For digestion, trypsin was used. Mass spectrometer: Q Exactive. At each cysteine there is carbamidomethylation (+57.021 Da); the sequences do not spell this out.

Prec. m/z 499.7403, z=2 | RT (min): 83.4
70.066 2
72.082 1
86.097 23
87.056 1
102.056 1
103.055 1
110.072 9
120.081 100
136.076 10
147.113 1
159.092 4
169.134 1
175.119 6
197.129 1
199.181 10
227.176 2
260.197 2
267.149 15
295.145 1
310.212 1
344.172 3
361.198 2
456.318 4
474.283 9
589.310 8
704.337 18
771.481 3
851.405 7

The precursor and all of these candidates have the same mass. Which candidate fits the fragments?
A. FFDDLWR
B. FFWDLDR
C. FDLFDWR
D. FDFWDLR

Option A.

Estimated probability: 95%
Close rivals: FFDDIWR - 5%
Matched peaks (top candidate):
m/z 86.097: imm. L/I
m/z 120.081: imm. F
m/z 159.092: imm. W
m/z 175.119: y1
m/z 267.149: a2
m/z 295.145: b2
m/z 344.172: y2-NH3
m/z 361.198: y2
m/z 474.283: y3
m/z 589.310: y4
m/z 704.337: y5
m/z 851.405: y6